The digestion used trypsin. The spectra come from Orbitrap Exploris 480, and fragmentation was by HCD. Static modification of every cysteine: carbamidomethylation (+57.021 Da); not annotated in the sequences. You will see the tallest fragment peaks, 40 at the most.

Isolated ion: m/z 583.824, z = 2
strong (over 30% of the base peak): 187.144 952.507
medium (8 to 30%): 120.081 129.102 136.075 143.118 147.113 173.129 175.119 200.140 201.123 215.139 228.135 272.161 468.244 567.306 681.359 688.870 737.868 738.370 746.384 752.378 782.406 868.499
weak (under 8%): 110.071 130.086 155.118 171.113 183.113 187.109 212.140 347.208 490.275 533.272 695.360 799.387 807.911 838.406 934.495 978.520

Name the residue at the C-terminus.
Lysine (K).

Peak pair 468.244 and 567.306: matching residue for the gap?
The distance between the peaks is 99.062, which fits the residue mass of valine (V), 99.068.

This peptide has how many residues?
11 residues long.

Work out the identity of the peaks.
y1 +K (147.113), y4 +GTY (468.244), y5 +V (567.306), y6 +N (681.359), y7 +T (782.406), y9 +GL (952.507), b2 +TL (215.139), b3 +G (272.161), y1-H2O (129.102), y1-NH3 (130.086), y9-H2O (934.495), a2 (187.144), int LG-CO (143.118), int LG (171.113), imm Y (136.075)

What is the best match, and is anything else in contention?
TLGLTNVGTYK
P(correct): 0.99

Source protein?
Alanine--glyoxylate aminotransferase 2, mitochondrial (AGXT2, Q9BYV1), residues 204 to 214.